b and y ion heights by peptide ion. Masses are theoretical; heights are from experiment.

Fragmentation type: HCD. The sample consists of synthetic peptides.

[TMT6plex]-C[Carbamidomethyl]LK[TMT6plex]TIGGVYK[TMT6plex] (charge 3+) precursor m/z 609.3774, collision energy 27
* [966.582, 6%] = y(7)
* [865.534, 6%] = y(6)
* [752.450, 45%] = y(5)
* [725.928, 7%] = b(9)^2+
* [695.429, 10%] = y(4)
* [662.424, 11%] = y(8)^2+
* [644.397, 30%] = b(8)^2+
* [638.407, 4%] = y(3)
* [594.862, 16%] = b(7)^2+
* [566.352, 24%] = b(6)^2+
* [539.339, 21%] = y(2)
* [537.841, 100%] = b(5)^2+
* [503.285, 4%] = b(2)
* [481.299, 29%] = b(4)^2+
* [430.775, 22%] = b(3)^2+
* [390.201, 6%] = b(1)
* [376.276, 17%] = y(1)

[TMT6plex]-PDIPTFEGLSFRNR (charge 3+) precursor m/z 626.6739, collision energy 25
* [1086.567, 10%] = b(8)
* [1029.545, 28%] = b(7)
* [900.503, 7%] = b(6)
* [852.451, 26%] = b(13)^2+
* [849.469, 4%] = y(7)
* [753.434, 14%] = b(5)
* [718.886, 100%] = y(12)^2+
* [679.363, 5%] = y(5)
* [662.344, 31%] = y(11)^2+
* [563.294, 3%] = y(9)^2+
* [555.334, 18%] = b(3)
* [489.759, 2%] = y(8)^2+
* [442.250, 63%] = b(2)
* [425.238, 76%] = y(7)^2+
* [289.162, 4%] = y(2)
* [175.119, 17%] = y(1)

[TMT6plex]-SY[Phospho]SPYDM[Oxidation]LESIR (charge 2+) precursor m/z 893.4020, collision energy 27
* [1411.569, 9%] = b(9)
* [1169.442, 6%] = b(7)
* [1139.540, 11%] = y(9)
* [1022.407, 100%] = b(6)
* [907.380, 21%] = b(5)
* [879.424, 25%] = y(7)
* [764.397, 76%] = y(6)
* [647.264, 29%] = b(3)
* [617.362, 8%] = y(5)
* [560.232, 14%] = b(2)
* [504.278, 12%] = y(4)
* [375.235, 56%] = y(3)
* [317.202, 24%] = b(1)
* [288.203, 10%] = y(2)
* [175.119, 61%] = y(1)

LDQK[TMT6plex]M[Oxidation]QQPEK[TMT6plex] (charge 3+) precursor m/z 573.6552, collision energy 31
* [1117.587, 3%] = b(7)
* [1005.524, 1%] = y(6)
* [989.529, 4%] = b(6)
* [861.470, 5%] = b(5)
* [858.488, 3%] = y(5)
* [730.430, 8%] = y(4)
* [714.435, 10%] = b(4)
* [681.894, 4%] = y(7)^2+
* [602.371, 100%] = y(3)
* [559.297, 12%] = b(7)^2+
* [505.318, 7%] = y(2)
* [503.265, 3%] = y(6)^2+
* [495.268, 11%] = b(6)^2+
* [431.239, 5%] = b(5)^2+
* [376.276, 12%] = y(1)
* [357.721, 4%] = b(4)^2+
* [357.177, 3%] = b(3)
* [301.689, 14%] = y(3)^2+
* [229.118, 3%] = b(2)

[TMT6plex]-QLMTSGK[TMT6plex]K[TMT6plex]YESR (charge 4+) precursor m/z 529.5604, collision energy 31
* [879.503, 3%] = y(11)^2+
* [822.961, 1%] = y(10)^2+
* [757.441, 3%] = y(9)^2+
* [706.917, 1%] = y(8)^2+
* [647.708, 15%] = b(11)^3+
* [618.697, 100%] = b(10)^3+
* [602.860, 1%] = b(7)^2+
* [602.353, 3%] = b(3)
* [586.671, 9%] = y(11)^3+
* [575.683, 4%] = b(9)^3+
* [548.976, 3%] = y(10)^3+
* [521.328, 5%] = b(8)^3+
* [505.296, 1%] = y(9)^3+
* [471.614, 1%] = y(8)^3+
* [471.313, 7%] = b(2)
* [358.229, 6%] = b(1)
* [262.151, 54%] = y(2)
* [175.119, 8%] = y(1)

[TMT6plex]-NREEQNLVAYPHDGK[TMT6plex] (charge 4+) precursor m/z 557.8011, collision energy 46
* [1283.691, 2%] = b(9)
* [1212.653, 2%] = b(8)
* [1113.585, 5%] = b(7)
* [1000.501, 12%] = b(6)
* [886.458, 2%] = b(5)
* [782.436, 6%] = y(5)
* [758.399, 3%] = b(4)
* [685.383, 10%] = y(4)
* [642.349, 19%] = b(9)^2+
* [629.357, 1%] = b(3)
* [606.830, 37%] = b(8)^2+
* [558.306, 14%] = y(8)^2+
* [557.296, 66%] = b(7)^2+
* [548.324, 43%] = y(3)
* [500.754, 100%] = b(6)^2+
* [443.733, 13%] = b(5)^2+
* [433.297, 48%] = y(2)
* [391.722, 3%] = y(5)^2+
* [379.703, 7%] = b(4)^2+
* [376.276, 8%] = y(1)
* [344.213, 3%] = b(1)
* [343.195, 13%] = y(4)^2+
* [315.182, 2%] = b(3)^2+
* [250.661, 2%] = b(2)^2+

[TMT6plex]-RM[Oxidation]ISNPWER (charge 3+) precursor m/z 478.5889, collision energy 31
* [901.453, 14%] = y(7)
* [847.466, 4%] = b(5)
* [788.369, 14%] = y(6)
* [733.423, 3%] = b(4)
* [701.337, 18%] = y(5)
* [630.324, 27%] = b(8)^2+
* [587.294, 78%] = y(4)
* [565.803, 14%] = b(7)^2+
* [490.241, 19%] = y(3)
* [472.763, 16%] = b(6)^2+
* [424.237, 26%] = b(5)^2+
* [367.215, 4%] = b(4)^2+
* [351.172, 2%] = y(5)^2+
* [304.162, 10%] = y(2)
* [294.150, 44%] = y(4)^2+
* [267.157, 8%] = b(2)^2+
* [193.639, 18%] = b(1)^2+
* [175.119, 100%] = y(1)

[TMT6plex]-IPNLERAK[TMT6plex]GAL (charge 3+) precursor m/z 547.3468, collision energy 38
* [1297.779, 2%] = y(10)
* [796.477, 5%] = b(5)
* [688.456, 13%] = y(5)
* [667.434, 11%] = b(4)
* [649.393, 76%] = y(10)^2+
* [617.418, 8%] = y(4)
* [600.867, 2%] = y(9)^2+
* [554.350, 34%] = b(3)
* [543.845, 3%] = y(8)^2+
* [487.303, 3%] = y(7)^2+
* [476.793, 8%] = b(6)^2+
* [422.782, 18%] = y(6)^2+
* [343.254, 100%] = b(1)
* [203.139, 2%] = y(2)
* [132.102, 6%] = y(1)

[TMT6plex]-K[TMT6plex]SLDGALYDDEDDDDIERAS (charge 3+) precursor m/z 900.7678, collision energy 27
* [1798.725, 4%] = y(16)
* [1557.582, 5%] = y(13)
* [1394.519, 8%] = y(12)
* [1279.492, 12%] = y(11)
* [1184.558, 4%] = b(17)^2+
* [1164.465, 10%] = y(10)
* [1143.714, 4%] = b(7)
* [1120.036, 4%] = b(16)^2+
* [1063.494, 23%] = b(15)^2+
* [1035.422, 7%] = y(9)
* [1030.630, 3%] = b(6)
* [1005.981, 16%] = b(14)^2+
* [948.467, 18%] = b(13)^2+
* [920.396, 13%] = y(8)
* [902.571, 4%] = b(4)
* [890.954, 29%] = b(12)^2+
* [833.440, 15%] = b(11)^2+
* [805.369, 14%] = y(7)
* [779.295, 3%] = y(13)^2+
* [768.919, 34%] = b(10)^2+
* [711.406, 44%] = b(9)^2+
* [690.342, 14%] = y(6)
* [653.892, 29%] = b(8)^2+
* [575.315, 19%] = y(5)
* [572.361, 48%] = b(7)^2+
* [515.818, 24%] = b(6)^2+
* [480.300, 5%] = b(5)^2+
* [462.231, 4%] = y(4)
* [451.789, 100%] = b(4)^2+
* [394.276, 4%] = b(3)^2+
* [337.734, 1%] = b(2)^2+
* [333.188, 8%] = y(3)
* [294.218, 3%] = b(1)^2+

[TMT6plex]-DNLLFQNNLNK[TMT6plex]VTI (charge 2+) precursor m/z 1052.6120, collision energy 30
* [1760.027, 9%] = y(13)
* [1645.984, 1%] = y(12)
* [1532.900, 2%] = y(11)
* [1419.816, 7%] = y(10)
* [1415.748, 2%] = b(10)
* [1301.705, 4%] = b(9)
* [1272.747, 7%] = y(9)
* [1188.621, 5%] = b(8)
* [1144.689, 6%] = y(8)
* [1074.578, 3%] = b(7)
* [987.065, 13%] = b(13)^2+
* [960.535, 8%] = b(6)
* [936.541, 31%] = b(12)^2+
* [916.603, 3%] = y(6)
* [887.007, 24%] = b(11)^2+
* [880.517, 1%] = y(13)^2+
* [832.477, 13%] = b(5)
* [803.519, 8%] = y(5)
* [689.476, 18%] = y(4)
* [685.408, 25%] = b(4)
* [572.324, 16%] = b(3)
* [459.240, 13%] = b(2)
* [345.197, 100%] = b(1)

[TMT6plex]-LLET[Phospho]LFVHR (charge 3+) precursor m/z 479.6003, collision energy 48
* [671.399, 2%] = y(5)
* [585.381, 18%] = b(3)
* [558.315, 18%] = y(4)
* [456.338, 52%] = b(2)
* [411.246, 26%] = y(3)
* [343.254, 100%] = b(1)
* [312.178, 27%] = y(2)
* [206.127, 2%] = y(3)^2+
* [175.119, 55%] = y(1)
* [156.593, 5%] = y(2)^2+

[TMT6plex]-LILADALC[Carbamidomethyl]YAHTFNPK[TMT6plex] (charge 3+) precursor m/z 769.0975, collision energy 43
* [1333.739, 4%] = b(10)
* [1262.702, 2%] = b(9)
* [1099.638, 10%] = b(8)
* [1043.583, 1%] = y(7)
* [972.546, 5%] = y(6)
* [939.608, 24%] = b(7)
* [835.488, 14%] = y(5)
* [826.524, 51%] = b(6)
* [755.486, 65%] = b(5)
* [734.440, 16%] = y(4)
* [640.460, 15%] = b(4)
* [587.371, 16%] = y(3)
* [569.422, 26%] = b(3)
* [486.777, 2%] = y(6)^2+
* [473.328, 100%] = y(2)
* [456.338, 32%] = b(2)
* [376.276, 24%] = y(1)
* [343.254, 33%] = b(1)

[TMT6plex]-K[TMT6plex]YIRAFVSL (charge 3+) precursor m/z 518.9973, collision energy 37
* [968.556, 23%] = y(8)
* [805.493, 6%] = y(7)
* [712.445, 37%] = b(8)^2+
* [692.409, 20%] = y(6)
* [668.929, 51%] = b(7)^2+
* [619.395, 97%] = b(6)^2+
* [587.428, 6%] = b(1)
* [545.860, 14%] = b(5)^2+
* [510.342, 14%] = b(4)^2+
* [432.291, 40%] = b(3)^2+
* [375.749, 29%] = b(2)^2+
* [294.218, 23%] = b(1)^2+
* [219.134, 100%] = y(2)
* [132.102, 71%] = y(1)

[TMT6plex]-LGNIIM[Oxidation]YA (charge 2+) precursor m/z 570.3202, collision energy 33
* [887.522, 39%] = b(6)
* [740.487, 71%] = b(5)
* [627.403, 100%] = b(4)
* [514.319, 30%] = b(3)
* [400.276, 1%] = b(2)
* [400.154, 16%] = y(3)
* [343.254, 3%] = b(1)
* [253.118, 36%] = y(2)